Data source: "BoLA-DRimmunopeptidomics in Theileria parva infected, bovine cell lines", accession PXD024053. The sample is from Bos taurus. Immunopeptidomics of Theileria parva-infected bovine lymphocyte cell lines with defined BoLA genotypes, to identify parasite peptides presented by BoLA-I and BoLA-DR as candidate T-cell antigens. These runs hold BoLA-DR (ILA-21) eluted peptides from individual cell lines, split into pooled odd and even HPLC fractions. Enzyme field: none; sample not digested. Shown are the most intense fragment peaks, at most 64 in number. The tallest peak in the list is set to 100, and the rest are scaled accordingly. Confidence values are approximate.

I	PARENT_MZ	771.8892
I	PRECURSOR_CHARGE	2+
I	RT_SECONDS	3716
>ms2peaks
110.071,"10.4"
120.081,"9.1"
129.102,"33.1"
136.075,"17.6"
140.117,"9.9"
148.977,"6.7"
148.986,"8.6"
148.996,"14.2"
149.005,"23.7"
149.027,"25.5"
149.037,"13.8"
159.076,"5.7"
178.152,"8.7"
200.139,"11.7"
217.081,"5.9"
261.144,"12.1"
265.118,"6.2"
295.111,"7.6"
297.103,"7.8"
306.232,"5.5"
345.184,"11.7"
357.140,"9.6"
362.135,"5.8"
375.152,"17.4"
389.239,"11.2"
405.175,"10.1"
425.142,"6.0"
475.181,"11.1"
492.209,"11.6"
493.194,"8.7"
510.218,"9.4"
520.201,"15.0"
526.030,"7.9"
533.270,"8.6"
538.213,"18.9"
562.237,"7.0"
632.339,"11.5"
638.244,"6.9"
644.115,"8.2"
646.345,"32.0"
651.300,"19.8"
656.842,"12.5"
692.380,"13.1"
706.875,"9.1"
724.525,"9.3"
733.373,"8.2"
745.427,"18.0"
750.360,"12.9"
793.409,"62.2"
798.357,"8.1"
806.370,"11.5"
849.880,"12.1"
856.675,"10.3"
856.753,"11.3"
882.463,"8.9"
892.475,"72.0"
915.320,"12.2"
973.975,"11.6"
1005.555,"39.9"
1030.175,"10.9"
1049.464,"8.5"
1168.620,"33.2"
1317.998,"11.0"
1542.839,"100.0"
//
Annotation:
y2 +IE 261.144
y3 +K 389.239
y6 +GEA 646.345
y7 +F 793.409
y8 +V 892.475
y9 +I 1005.555
y10 +Y 1168.620
b2 +AS 159.076
b4 +DT 375.152
b5 +Y 538.213
b6 +I 651.300
b7 +V 750.360
b4-H2O 357.140
b5-H2O 520.201
a5 510.218
internal-FGEA 405.175
immonium F 120.081
immonium Y 136.075
Proposed sequence: ASDTYIVFGEAKIE, probability 0.99
Mods: none
Elemental formula: C70H107N15O24
Theoretical neutral mass: 1541.7613 Da
Precursor error: +1.6 ppm
Protein: Nascent polypeptide-associated complex subunit alpha (NACA, Q5E9A1)
Residues: 116-129
Residues the ladder does not order: A1-S2, D3-T4, G9-A11, I13-E14